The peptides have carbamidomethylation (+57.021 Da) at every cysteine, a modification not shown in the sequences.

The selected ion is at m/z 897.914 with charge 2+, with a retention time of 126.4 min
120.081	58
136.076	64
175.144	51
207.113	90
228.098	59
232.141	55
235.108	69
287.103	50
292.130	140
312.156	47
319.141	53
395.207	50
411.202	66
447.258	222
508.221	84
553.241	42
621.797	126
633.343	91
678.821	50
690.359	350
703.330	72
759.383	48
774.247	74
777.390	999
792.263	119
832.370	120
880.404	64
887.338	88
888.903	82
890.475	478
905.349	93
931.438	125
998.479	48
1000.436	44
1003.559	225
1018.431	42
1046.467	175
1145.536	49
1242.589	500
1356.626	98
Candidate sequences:
1. AYGFNPVDVENGHYGR | secure
Modified residues: none
Calculated monoisotopic mass: 1793.8121 Da
Intensity explained: 39%
Bonds covered: 11 of 15
Protein: Methanethiol oxidase (SELENBP1, A0A8V1AGP5)
Protein's organism: Gallus gallus
Specificity: one end was not made by the enzyme
Peaks accounted for: {"imm(F)": 120.081, "imm(Y)": 136.076, "a2+": 207.113, "y2+": 232.141, "b2+": 235.108, "b3+": 292.130, "internal PVD": 312.156, "internal GFN": 319.141, "y3+": 395.207, "b5+": 553.241, "y11++": 621.797, "y12++": 678.821, "y6+": 703.330, "y7+": 832.370, "parent-H2O++": 888.903, "y8+": 931.438, "y9+": 1046.467, "y10+": 1145.536, "y11+": 1242.589, "y12+": 1356.626}

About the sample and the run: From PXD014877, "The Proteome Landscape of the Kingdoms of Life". The sample: organism: Gallus gallus; fraction: high-pH fraction 7. Cleaved with trypsin. The mass spectrometer used was Q Exactive, with HCD as the fragmentation method.